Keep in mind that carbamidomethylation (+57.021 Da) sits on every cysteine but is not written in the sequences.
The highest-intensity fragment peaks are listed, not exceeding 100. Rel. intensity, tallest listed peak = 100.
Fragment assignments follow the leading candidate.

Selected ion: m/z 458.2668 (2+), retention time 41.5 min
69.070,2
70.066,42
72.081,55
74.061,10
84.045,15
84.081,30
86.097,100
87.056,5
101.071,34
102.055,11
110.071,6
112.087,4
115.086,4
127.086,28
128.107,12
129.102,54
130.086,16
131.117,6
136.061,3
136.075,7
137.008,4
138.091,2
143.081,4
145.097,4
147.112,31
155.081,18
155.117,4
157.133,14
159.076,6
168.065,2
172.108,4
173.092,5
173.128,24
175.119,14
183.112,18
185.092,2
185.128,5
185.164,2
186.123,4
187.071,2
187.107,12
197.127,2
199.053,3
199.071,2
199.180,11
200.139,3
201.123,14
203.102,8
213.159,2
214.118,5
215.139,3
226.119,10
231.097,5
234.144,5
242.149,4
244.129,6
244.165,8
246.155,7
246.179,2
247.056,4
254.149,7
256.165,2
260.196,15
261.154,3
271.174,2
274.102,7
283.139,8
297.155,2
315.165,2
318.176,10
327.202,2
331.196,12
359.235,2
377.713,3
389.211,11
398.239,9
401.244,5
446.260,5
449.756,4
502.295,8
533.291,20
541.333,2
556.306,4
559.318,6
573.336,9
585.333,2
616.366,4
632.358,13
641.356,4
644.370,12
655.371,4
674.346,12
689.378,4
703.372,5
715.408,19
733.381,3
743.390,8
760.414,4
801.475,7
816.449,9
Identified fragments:
72.081	imm V
74.061	imm T
84.081	imm K-NH3
86.097	imm L/I
87.056	imm N
129.102	y1-H2O
130.086	y1-NH3
147.112	y1
173.128	a2
183.112	b2-H2O
201.123	b2
214.118	internal-AAA
242.149	internal-LAG
244.129	y2-NH3
244.165	a3
254.149	b3-H2O
256.165	internal-AAL
261.154	y2
315.165	internal-TAAA
318.176	y3
327.202	internal-AAAL
389.211	y4
449.756	precursor-NH3++
502.295	y5
556.306	y6-NH3
573.336	y6
644.370	y7
655.371	b8
715.408	y8
816.449	y9
Candidates: {"VTAAALAGNK": "very strong"}
Formula: C39H70N12O13
Monoisotopic mass: 914.5185 Da
Share of listed intensity explained: 49%
Backbone bonds with an ion: 9 of 9
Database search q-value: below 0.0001
Probably co-isolated: GPQVSGELK (2+, m/z 457.75): b2 155.081, y2 260.196, b3 283.139, y4 446.260, y5 533.291, y6 632.358, y7 760.414

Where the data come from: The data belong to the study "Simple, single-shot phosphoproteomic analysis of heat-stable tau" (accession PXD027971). The study's record names Macaca mulatta and Rattus norvegicus. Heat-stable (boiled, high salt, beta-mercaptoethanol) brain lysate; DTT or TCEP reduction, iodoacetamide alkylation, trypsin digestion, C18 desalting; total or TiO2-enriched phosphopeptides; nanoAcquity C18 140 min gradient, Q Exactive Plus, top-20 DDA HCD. Sample details: material: dorsolateral prefrontal cortex; time: 25.3 years of age; age group: aged; extract: heat-stable fraction, total lysate (unenriched). For digestion, trypsin was used.